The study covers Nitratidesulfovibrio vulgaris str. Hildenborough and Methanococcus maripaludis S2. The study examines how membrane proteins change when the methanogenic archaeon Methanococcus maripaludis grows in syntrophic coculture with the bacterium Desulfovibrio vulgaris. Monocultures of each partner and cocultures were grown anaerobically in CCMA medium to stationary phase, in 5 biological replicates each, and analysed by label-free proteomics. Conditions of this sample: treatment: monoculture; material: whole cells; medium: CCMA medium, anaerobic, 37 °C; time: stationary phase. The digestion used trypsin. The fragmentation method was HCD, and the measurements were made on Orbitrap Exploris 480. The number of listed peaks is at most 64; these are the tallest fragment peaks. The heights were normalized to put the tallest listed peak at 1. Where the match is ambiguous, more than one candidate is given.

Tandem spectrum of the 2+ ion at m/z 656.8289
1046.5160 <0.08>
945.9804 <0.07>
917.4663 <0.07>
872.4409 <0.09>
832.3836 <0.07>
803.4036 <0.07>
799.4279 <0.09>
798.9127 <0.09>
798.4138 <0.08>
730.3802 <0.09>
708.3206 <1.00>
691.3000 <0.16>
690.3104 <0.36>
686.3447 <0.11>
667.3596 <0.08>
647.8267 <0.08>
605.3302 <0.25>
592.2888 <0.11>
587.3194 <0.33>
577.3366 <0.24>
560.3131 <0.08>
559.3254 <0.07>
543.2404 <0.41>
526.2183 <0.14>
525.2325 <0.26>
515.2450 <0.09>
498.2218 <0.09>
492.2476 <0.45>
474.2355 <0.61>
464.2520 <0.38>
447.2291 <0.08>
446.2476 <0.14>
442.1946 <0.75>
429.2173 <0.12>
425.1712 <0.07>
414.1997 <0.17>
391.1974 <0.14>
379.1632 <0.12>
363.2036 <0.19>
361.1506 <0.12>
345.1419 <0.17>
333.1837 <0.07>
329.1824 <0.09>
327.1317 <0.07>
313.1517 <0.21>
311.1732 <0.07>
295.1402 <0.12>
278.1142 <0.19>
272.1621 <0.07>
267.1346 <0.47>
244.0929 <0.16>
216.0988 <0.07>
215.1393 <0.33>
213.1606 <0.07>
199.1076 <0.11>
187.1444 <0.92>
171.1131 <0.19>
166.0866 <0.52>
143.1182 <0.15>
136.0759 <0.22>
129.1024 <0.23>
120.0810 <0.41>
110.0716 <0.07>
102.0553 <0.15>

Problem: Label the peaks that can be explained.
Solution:
mz,ion
166.0866,y1+ +F
267.1346,y2+ +T
708.3206,y6+
215.1393,b2+ +TL
272.1621,b3+ +G
329.1824,b4+ +G
492.2476,b5+ +Y
605.3302,b6+ +I
917.4663,b9+ +PTN
1046.5160,b10+ +E
690.3104,y6-H2O+
691.3000,y6-NH3+
311.1732,b4-H2O+
474.2355,b5-H2O+
587.3194,b6-H2O+
187.1444,a2+
464.2520,a5+
577.3366,a6+
647.8267,precursor-H2O++
143.1182,int LG-CO
171.1131,int LG
199.1076,int PT
216.0988,int TN
244.0929,int NE
278.1142,int GGY
295.1402,int PTN-H2O
313.1517,int PTN
327.1317,int TNE-H2O
345.1419,int TNE
391.1974,int LGGY
442.1946,int PTNE
543.2404,int PTNET
102.0553,imm E
120.0810,imm F
136.0759,imm Y

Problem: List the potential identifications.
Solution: TLGGYIPTNETF, probability 99%

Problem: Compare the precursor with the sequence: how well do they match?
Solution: m/z (calc) = 656.8246; error = +6.5 ppm.

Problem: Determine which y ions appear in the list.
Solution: y1, y2 and y6.

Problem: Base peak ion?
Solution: For m/z 708.3206, the assignment is y6+: the last 6 residues (PTNETF), charge 1+.

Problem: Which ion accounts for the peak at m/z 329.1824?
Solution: Peak at m/z 329.1824, assigned b4+: the first 4 residues (TLGG), charge 1+.